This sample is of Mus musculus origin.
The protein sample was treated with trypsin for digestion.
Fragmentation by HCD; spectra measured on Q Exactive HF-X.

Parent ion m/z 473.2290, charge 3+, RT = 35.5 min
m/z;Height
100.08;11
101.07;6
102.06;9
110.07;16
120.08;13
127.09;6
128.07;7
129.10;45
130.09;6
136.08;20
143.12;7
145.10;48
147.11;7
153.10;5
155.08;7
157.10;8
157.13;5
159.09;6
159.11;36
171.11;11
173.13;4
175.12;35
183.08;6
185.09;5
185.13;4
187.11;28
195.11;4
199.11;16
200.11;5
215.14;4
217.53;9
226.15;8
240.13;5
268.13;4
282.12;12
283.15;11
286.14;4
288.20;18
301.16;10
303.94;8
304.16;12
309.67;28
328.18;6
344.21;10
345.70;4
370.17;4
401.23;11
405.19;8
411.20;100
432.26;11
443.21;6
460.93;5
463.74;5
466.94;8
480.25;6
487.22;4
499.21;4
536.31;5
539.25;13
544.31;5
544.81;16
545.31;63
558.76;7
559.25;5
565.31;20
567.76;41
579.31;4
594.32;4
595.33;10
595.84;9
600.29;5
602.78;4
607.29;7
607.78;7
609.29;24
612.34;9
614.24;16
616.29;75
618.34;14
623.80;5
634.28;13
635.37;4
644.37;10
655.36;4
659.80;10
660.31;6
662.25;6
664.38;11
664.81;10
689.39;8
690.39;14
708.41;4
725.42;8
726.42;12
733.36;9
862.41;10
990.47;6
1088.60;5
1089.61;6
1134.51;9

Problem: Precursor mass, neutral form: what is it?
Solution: 1416.665 Da. Working: subtract the proton mass 1.00728 from the m/z, then multiply by 3.

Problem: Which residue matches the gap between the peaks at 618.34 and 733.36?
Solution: The interval measures 115.02 and matches aspartate (D), residue mass 115.03.

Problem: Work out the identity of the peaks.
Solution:
  175.12 y1
  304.16 y2
  432.26 y3
  618.34 y4
  309.67 y4++
  733.36 y5
  862.41 y6
  990.47 y7
  539.25 y8++
  1134.51 y9
  567.76 y9++
  616.29 y10++
  411.20 y10+++
  659.80 y11++
  187.11 b2
  301.16 y4-NH3++
  487.22 y7-NH3++
  558.76 y9-H2O++
  559.25 y9-NH3++
  607.29 y10-H2O++
  607.78 y10-NH3++
  159.11 a2
  370.17 internal PGSQ
  614.24 internal PGSQED
  101.07 immonium Q
  102.06 immonium E
  159.09 immonium W

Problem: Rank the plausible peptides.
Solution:
* VSPGSQEDWKER (confidence 99%)